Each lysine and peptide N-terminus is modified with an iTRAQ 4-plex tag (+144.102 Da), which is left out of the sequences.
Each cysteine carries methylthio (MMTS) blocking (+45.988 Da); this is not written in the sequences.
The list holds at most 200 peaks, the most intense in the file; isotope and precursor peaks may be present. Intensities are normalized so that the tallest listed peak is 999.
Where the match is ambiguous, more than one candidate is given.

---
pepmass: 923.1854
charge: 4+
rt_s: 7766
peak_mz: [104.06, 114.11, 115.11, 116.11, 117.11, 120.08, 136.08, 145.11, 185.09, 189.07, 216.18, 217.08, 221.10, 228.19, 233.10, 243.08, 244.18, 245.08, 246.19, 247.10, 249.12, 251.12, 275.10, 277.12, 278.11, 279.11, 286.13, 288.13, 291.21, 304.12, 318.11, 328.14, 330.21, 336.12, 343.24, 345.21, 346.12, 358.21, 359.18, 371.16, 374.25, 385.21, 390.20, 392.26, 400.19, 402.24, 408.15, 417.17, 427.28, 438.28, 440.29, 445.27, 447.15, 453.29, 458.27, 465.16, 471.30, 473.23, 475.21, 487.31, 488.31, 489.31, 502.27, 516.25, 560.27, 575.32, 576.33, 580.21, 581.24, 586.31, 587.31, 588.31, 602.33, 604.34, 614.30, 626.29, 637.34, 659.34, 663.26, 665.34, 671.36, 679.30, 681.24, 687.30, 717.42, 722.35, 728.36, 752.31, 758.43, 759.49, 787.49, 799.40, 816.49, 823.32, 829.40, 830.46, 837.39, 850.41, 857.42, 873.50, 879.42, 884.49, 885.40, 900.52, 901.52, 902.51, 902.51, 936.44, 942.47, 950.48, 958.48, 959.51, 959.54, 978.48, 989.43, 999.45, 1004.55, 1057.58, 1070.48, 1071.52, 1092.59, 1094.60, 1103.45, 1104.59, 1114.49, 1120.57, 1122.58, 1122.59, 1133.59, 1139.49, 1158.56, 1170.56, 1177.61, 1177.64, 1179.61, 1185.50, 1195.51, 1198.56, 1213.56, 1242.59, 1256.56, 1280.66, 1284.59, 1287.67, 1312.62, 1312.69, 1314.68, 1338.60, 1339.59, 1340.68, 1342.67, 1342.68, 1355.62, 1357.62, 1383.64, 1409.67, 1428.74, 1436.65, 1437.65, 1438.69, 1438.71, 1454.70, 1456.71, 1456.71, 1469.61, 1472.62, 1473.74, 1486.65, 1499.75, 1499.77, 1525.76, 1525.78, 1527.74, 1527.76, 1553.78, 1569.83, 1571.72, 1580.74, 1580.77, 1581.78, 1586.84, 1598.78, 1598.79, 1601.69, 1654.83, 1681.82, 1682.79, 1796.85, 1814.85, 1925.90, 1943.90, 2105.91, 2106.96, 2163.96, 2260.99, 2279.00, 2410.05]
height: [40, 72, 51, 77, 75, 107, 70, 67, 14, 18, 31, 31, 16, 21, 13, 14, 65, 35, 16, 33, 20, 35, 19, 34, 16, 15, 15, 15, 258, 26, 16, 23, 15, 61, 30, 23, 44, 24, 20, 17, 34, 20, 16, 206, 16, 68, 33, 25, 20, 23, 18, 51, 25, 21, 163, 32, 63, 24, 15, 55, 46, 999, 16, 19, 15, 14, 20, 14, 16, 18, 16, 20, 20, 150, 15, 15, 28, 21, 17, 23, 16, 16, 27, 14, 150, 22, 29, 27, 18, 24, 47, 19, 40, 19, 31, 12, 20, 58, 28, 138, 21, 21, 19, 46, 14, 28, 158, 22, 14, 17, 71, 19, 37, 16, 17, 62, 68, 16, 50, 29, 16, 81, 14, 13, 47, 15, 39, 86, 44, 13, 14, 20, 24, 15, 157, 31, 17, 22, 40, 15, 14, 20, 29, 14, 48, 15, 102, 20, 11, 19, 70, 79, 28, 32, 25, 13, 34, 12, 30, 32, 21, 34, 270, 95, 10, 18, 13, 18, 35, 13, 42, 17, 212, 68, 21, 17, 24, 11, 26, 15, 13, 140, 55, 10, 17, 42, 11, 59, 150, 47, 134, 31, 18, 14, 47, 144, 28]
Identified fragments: y1 +K (291.21); y2 +T (392.26); y3 +P (489.31); y4 +D (604.34); y5 +I (717.42); y6 +V (816.49); y7 +G (873.50); y8 +M (1004.55); y9 +E (1133.59); y10 +F (1280.66); b1 +V (244.18); b2 +V (343.24); b3 +D (458.27); b5 +GK (787.49); b6 +D (902.51); b7 +G (959.54); b8 +Y (1122.59); b9 +G (1179.61); b10 +Y (1342.68); b11 +N (1456.71); b12 +A (1527.76); b13 +A (1598.79); b14++ +T (850.41); b15 +D (1814.85); b16 +E (1943.90); b17 +Y (2106.96); b18 +G (2163.96); b19 +D (2279.00); b20 +M (2410.05); y2-H2O (374.25); y3-H2O (471.30); b6-H2O (884.49); b8-H2O (1104.59); b11-H2O (1438.71); b13-H2O (1580.77); b14-H2O (1681.82); b14-NH3 (1682.79); b15-H2O (1796.85); b16-H2O (1925.90); b19-H2O (2260.99); a1 (216.18); a5 (759.49); a8 (1094.60); a10 (1314.68); a12 (1499.77); int(TD) (217.08); int(DE) (245.08); int(FE) (277.12); int(MF) (279.11); int(EMG) (318.11); int(DGY) (336.12); int(MFE) (408.15); int(DEYG) (465.16); int(GKDG) (502.27); int(DGKD) (560.27); imm M (104.06); imm F (120.08); imm Y (136.08); tag reporter (114.11); tag reporter (115.11); tag reporter (116.11); tag reporter (117.11); b13-H2O iso1 (1581.78)
Best match: VVDGKDGYGYNAATDEYGDMFEMGVIDPTK [0.99]
Mods: only the fixed ones | Theoretical neutral mass: 3688.7279 Da | Bond coverage: 28 of 29 | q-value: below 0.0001 | From protein: Chaperonin GroEL (groEL, B5EN19) | Location: 469-498 | Measured neutral mass: 3688.712 Da | Order not fixed by the main ion series: G4-K5

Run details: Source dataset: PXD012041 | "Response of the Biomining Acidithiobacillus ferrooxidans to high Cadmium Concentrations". Sample origin: Acidithiobacillus ferrooxidans ATCC 53993. Digestion: trypsin. Measured on TripleTOF 5600.